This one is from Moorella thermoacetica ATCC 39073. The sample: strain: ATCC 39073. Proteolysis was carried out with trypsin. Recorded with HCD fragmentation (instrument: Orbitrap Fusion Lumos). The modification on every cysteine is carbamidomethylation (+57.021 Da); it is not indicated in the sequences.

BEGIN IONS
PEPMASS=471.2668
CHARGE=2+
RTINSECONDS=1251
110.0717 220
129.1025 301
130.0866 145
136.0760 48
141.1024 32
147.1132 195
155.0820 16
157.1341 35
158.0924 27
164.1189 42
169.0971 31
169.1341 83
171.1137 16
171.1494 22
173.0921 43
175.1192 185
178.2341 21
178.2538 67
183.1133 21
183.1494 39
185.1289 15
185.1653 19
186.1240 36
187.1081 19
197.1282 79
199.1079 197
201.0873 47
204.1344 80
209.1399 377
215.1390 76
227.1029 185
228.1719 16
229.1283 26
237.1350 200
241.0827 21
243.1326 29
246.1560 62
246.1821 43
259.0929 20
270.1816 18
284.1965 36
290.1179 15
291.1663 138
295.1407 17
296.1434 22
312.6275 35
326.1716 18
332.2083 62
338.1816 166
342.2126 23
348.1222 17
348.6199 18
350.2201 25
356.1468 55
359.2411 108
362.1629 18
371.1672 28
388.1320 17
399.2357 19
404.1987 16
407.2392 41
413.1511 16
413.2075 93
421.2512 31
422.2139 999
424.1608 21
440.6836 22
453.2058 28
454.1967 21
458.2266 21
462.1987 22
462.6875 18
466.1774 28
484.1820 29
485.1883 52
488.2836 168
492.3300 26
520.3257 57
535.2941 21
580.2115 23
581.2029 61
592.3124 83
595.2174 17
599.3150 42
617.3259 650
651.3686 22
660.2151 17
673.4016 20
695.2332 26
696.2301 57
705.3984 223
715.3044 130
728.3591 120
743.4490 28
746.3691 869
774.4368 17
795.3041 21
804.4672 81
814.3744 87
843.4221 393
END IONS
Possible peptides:
#1 HVIGIMSGK [0.99]
Mods: none; Calculated mass: 940.5164 Da; Mass error: +2.8 ppm; Share of listed intensity explained: 39%; Bond coverage: 8 of 8; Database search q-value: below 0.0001
Annotated peaks:
147.11 y1 +K
204.13 y2 +G
291.17 y3 +S
422.21 y4 +M
535.29 y5 +I
592.31 y6 +G
705.40 y7 +I
804.47 y8 +V
237.14 b2 +HV
350.22 b3 +I
407.24 b4 +G
520.33 b5 +I
651.37 b6 +M
129.10 y1-H2O
130.09 y1-NH3
186.12 y2-H2O
187.11 y2-NH3
404.20 y4-H2O
332.21 b3-H2O
209.14 a2
492.33 a5
270.18 int VIG
284.20 int IGI
110.07 Imm-H
Likely also present: VPEEEIAR, charge 2, m/z 471.75; its peaks: y1 175.12, b2 197.13, y2 246.16, b3 326.17, y3 359.24, y4 488.28, y5 617.33, y6 746.37, y7 843.42